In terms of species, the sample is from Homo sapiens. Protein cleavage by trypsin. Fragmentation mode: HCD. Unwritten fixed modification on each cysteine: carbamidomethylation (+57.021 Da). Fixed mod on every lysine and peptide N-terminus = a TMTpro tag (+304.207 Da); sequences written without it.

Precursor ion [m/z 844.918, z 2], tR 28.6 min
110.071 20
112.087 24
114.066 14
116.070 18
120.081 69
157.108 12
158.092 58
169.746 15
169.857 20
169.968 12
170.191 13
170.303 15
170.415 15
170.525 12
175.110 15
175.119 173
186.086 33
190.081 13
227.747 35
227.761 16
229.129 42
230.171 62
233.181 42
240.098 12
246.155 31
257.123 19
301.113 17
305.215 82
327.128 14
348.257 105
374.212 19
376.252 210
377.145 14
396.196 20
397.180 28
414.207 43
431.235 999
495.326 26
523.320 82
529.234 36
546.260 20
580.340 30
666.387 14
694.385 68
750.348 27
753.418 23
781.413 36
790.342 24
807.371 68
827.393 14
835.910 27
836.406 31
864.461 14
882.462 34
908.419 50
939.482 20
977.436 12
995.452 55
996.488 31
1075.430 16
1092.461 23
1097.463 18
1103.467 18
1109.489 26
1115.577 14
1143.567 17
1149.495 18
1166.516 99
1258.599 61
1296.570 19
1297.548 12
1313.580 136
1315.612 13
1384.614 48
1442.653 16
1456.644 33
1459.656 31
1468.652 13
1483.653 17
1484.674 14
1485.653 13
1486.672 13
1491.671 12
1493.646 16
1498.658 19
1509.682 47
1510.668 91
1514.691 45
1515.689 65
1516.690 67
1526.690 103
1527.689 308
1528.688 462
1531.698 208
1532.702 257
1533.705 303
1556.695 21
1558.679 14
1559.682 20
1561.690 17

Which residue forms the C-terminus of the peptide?
Residue: arginine (R).

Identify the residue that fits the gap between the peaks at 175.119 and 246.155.
The gap equals 71.036 and corresponds to alanine (A), which has a residue mass of 71.037.

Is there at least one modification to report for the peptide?
Modifications to report: none.

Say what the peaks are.
112.09: immonium R-17; 120.08: immonium F; 157.11: y1-18; 158.09: y1-17; 175.12: y1; 186.09: int GQ; 229.13: y2-17; 246.16: y2; 257.12: int GQA; 301.11: int DGQ; 305.22: whole tag; 348.26: a1; 374.21: y3; 376.25: b1; 377.15: int GGFD; 414.21: y4-17; 431.24: y4; 495.33: a2; 523.32: b2; 529.23: y5-17; 546.26: y5; 580.34: b3; 666.39: a4; 694.39: b4; 750.35: y7; 753.42: a5; 781.41: b5; 790.34: y8-17; 807.37: y8; 835.91: prec-18^2+; 836.41: prec-17^2+; 864.46: b6-18; 882.46: b6; 908.42: y9; 939.48: b7; 977.44: y10-18; 995.45: y10; 1092.46: y11-17; 1109.49: y11; 1115.58: a9; 1143.57: b9; 1149.50: y12-17; 1166.52: y12; 1258.60: b10; 1296.57: y13-17; 1313.58: y13; 1315.61: b11

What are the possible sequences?
AFGNSTGGFDGQAR (prob. 99%)

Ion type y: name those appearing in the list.
y1, y2, y3, y4, y5, y7, y8, y9, y10, y11, y12 and y13.

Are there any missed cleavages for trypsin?
Count: 0.